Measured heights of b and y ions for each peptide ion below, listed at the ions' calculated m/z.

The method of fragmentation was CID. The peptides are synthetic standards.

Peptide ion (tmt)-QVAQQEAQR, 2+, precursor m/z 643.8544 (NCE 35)
252.132	2 y4^2
303.178	13 y2
358.229	97 b1
374.215	61 y3
380.191	2 y6^2
457.297	79 b2
465.244	1 y8^2
503.257	11 y4
528.334	58 b3
631.316	20 y5
656.393	36 b4
759.374	26 y6
784.451	22 b5
830.411	88 y7
913.494	100 b6
929.480	94 y8
984.531	40 b7
1112.590	50 b8

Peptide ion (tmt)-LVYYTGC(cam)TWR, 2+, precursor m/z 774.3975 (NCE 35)
343.254	54 b1
361.198	5 y2
442.323	54 b2
462.246	4 y3
472.208	2 y7^2
605.386	54 b3
622.277	3 y4
679.298	20 y5
780.346	9 y6
869.497	20 b5
926.518	14 b6
943.409	56 y7
1086.549	15 b7
1106.472	100 y8
1187.597	22 b8
1205.541	88 y9
1373.676	7 b9

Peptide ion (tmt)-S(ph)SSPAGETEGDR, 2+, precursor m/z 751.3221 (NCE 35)
290.146	2 y2
347.167	26 y3
397.169	21 b1
466.209	1 y9^2
476.210	5 y4
484.201	2 b2
553.241	49 y11^2
571.233	15 b3
577.258	38 y5
668.285	8 b4
706.300	7 y6
739.323	9 b5
763.322	17 y7
796.344	4 b6
834.359	12 y8
925.387	20 b7
931.412	100 y9
1018.444	21 y10
1105.476	43 y11
1155.477	13 b9
1212.498	4 b10
1327.525	26 b11

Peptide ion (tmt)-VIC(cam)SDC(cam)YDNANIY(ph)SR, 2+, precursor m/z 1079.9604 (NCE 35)
329.239	11 b1
442.323	15 b2
505.181	14 y3
602.353	9 b3
618.265	7 y4
689.385	7 b4
732.308	14 y5
779.287	2 y12^2
803.345	17 y6
804.412	79 b5
915.845	2 y14^2
917.388	86 y7
964.443	10 b6
1032.415	21 y8
1127.506	11 b7
1195.478	7 y9
1242.533	100 b8
1355.509	25 y10
1356.576	24 b9
1427.613	14 b10
1470.536	7 y11
1541.656	12 b11
1557.568	10 y12
1654.740	14 b12
1717.598	4 y13
1830.682	12 y14
1897.770	2 b13
1984.802	3 b14

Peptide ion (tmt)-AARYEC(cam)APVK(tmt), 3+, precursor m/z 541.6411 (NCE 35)
264.676	11 b3^2
286.702	13 y3^2
301.207	4 b1
346.208	4 b4^2
372.244	4 b2
376.276	40 y1
402.236	7 y5^2
410.729	53 b5^2
475.344	18 y2
490.745	24 b6^2
526.263	20 b7^2
528.346	2 b3
572.397	100 y3
574.790	11 b8^2
624.324	16 b9^2
643.434	22 y4
661.858	9 y9^2
803.465	31 y5
820.451	4 b5
1051.519	7 b7
1095.571	2 y7
1247.640	4 b9

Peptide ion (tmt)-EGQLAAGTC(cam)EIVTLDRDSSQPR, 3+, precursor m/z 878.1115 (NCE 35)
272.172	3 y2
287.651	1 y5^2
345.164	1 y6^2
359.213	10 b1
400.230	4 y3
416.234	4 b2
423.215	43 y7^2
487.262	4 y4
537.270	2 y9^2
544.293	11 b3
574.294	46 y5
587.794	3 y10^2
637.328	4 y11^2
657.377	11 b4
689.321	8 y6
693.870	19 y12^2
728.414	17 b5
758.392	4 y13^2
799.451	20 b6
838.407	12 y14^2
845.422	15 y7
856.473	100 b7
888.931	4 y15^2
917.442	13 y16^2
952.960	16 y17^2
957.520	7 b8
960.449	3 y8
972.507	7 b16^2
988.479	19 y18^2
1030.020	70 b17^2
1045.021	5 y19^2
1073.533	5 y9
1109.050	5 y20^2
1117.551	22 b9
1137.561	27 y21^2
1174.581	2 y10
1181.081	20 b20^2
1229.608	9 b21^2
1246.594	10 b10
1359.678	3 b11
1458.746	4 b12
1559.794	1 b13
1787.905	10 b15

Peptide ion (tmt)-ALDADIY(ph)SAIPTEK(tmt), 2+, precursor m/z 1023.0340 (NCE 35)
301.207	2 b1
376.276	29 y1
414.291	3 b2
487.790	2 y7^2
505.318	2 y2
529.318	16 b3
600.355	3 b4
606.366	3 y3
665.846	1 y9^2
703.419	54 y4
715.382	22 b5
723.360	1 y10^2
758.879	1 y11^2
816.503	9 y5
828.466	13 b6
872.934	3 y13^2
887.540	6 y6
974.572	100 y7
1071.496	3 b7
1158.528	4 b8
1217.602	10 y8
1229.565	7 b9
1330.686	10 y9
1342.649	32 b10
1439.702	1 b11
1445.713	4 y10
1516.750	10 y11
1540.750	1 b12
1631.777	1 y12
1669.792	10 b13
1744.861	2 y13

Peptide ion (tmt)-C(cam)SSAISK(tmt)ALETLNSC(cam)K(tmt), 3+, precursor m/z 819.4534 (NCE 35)
376.276	22 y1
390.201	21 b1
476.260	3 y6^2
477.233	5 b2
536.306	15 y2
540.781	1 y7^2
564.265	10 b3
596.842	38 b7^2
623.338	25 y3
632.360	58 b8^2
635.302	19 b4
688.902	55 b9^2
737.381	53 y4
748.386	19 b5
753.424	100 b10^2
803.947	30 b11^2
811.471	3 y10^2
835.418	5 b6
850.465	21 y5
854.987	23 y11^2
860.489	23 b12^2
911.529	8 y12^2
917.511	37 b13^2
947.048	11 y13^2
951.513	51 y6
961.027	8 b14^2
990.564	14 y14^2
1034.080	29 y15^2
1041.042	10 b15^2
1080.556	25 y7
1192.676	4 b7
1193.640	18 y8
1263.713	4 b8
1264.677	12 y9
1376.797	3 b9
1505.840	4 b10

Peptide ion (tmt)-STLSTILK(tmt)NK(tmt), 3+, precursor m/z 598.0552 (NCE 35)
317.202	23 b1
376.276	39 y1
418.250	16 b2
424.292	40 y3^2
480.834	69 y4^2
490.319	74 y2
531.334	34 b3
537.376	29 y5^2
587.900	47 y6^2
618.366	15 b4
631.416	73 y7^2
651.924	100 b8^2
687.958	32 y8^2
708.945	84 b9^2
719.414	37 b5
738.482	73 y9^2
832.498	37 b6
847.577	39 y3
945.582	21 b7
960.661	23 y4
1073.745	3 y5
1174.792	3 y6
1261.824	5 y7

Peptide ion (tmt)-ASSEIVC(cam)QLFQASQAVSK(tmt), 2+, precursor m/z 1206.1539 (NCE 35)
376.276	32 y1
388.239	11 b2
463.308	63 y2
475.271	8 b3
562.376	32 y3
597.838	4 y9^2
604.314	83 b4
633.413	39 y4
654.380	2 y10^2
717.398	90 b5
718.409	20 y11^2
761.472	21 y5
798.424	20 y12^2
816.466	87 b6
848.504	92 y6
904.501	2 y14^2
919.541	86 y7
969.022	4 y15^2
976.497	39 b7
1012.538	7 y16^2
1047.600	60 y8
1056.054	8 y17^2
1104.556	74 b8
1194.668	57 y9
1217.640	63 b9
1307.752	58 y10
1364.708	62 b10
1435.811	42 y11
1492.767	98 b11
1563.804	65 b12
1595.841	100 y12
1650.836	11 b13
1694.910	68 y13
1778.894	18 b14
1807.994	30 y14
1849.932	15 b15
1937.036	14 y15
1949.000	49 b16

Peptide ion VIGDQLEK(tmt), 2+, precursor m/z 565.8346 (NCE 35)
213.160	11 b2
270.181	3 b3
373.734	9 y4^2
376.276	69 y1
385.208	11 b4
431.248	4 y5^2
459.758	23 y6^2
505.318	100 y2
513.267	24 b5
516.300	16 y7^2
618.402	55 y3
626.351	30 b6
746.461	22 y4
755.393	20 b7
861.488	7 y5
918.509	57 y6